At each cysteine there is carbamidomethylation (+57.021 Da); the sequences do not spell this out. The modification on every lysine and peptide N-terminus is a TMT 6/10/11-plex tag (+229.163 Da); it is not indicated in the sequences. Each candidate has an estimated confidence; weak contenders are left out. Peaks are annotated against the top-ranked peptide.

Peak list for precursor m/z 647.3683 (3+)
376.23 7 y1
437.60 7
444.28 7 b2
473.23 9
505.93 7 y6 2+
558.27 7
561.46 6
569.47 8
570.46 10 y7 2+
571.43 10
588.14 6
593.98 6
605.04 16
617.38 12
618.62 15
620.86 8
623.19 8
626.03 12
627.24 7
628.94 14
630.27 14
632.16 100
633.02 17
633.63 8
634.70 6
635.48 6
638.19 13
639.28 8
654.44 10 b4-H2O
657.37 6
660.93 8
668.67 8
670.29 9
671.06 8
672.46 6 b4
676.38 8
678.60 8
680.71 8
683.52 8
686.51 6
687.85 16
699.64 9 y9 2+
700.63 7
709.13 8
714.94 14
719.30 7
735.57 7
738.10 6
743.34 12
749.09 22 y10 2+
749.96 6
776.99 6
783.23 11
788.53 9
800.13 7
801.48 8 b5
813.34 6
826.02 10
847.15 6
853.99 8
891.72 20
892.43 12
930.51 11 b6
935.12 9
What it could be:
#1 VDVEEEFFALRK (confidence 90%)
Precursor error: +0.5 ppm
Intensity explained: 14%
Bond coverage: 6 of 11
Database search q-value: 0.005
Protein: Proliferation marker protein Ki-67 (MKI67, P46013)
Precursor neutral mass: 1939.083 Da
Stretches of unproven order: V1-D2, F7-R11

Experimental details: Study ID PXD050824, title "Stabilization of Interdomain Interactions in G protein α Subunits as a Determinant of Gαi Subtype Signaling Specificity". The sample originates from Homo sapiens. Peptides were generated by digestion with trypsin. Fragmentation by CID; spectra measured on Orbitrap Fusion. The fragment scans are low resolution (about ±0.5 m/z).